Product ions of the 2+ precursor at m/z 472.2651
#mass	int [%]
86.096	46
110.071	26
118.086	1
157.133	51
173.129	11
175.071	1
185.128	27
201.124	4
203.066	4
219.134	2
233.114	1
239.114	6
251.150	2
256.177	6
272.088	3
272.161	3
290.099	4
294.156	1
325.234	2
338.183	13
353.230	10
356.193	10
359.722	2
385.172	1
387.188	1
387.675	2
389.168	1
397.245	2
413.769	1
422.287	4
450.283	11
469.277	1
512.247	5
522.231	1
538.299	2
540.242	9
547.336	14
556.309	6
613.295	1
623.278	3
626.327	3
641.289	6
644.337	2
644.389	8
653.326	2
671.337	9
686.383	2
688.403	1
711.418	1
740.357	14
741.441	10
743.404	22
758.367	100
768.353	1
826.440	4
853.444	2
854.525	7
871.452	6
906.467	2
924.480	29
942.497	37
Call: SLGPRVTDV, 0.95
Molecular formula: C40H70N12O14
Mass error: +2.3 ppm
Bonds covered: 4 of 8
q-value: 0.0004
Measured neutral mass: 942.516 Da
Order not shown by the fragments: S1-L2, P4-T7
Ions assigned: 86.096 = imm L/I, 743.404 = y7, 173.129 = a2, 826.440 = b8, 201.124 = b2, 686.383 = y6, 118.086 = y1, 233.114 = y2, 711.418 = b7
Another precursor seems to contribute: ALSDSIHTV [z=2] - 185.128 = b2, 219.134 = y2, 272.161 = b3, 356.193 = y3, 387.188 = b4, 469.277 = y4, 556.309 = y5, 671.337 = y6, 758.367 = y7, 871.452 = y8

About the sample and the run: Species: Homo sapiens. Sample details: run type: fraction series; strain: SK-N-MC expressing HLA-A*02:01; material: cells; health: Ewing sarcoma; treatment: untreated; extract: HLA class I peptides (bb7.2 immunoprecipitation); fraction: 5. There was no protease digestion in this experiment. Instrument of acquisition: Orbitrap Fusion.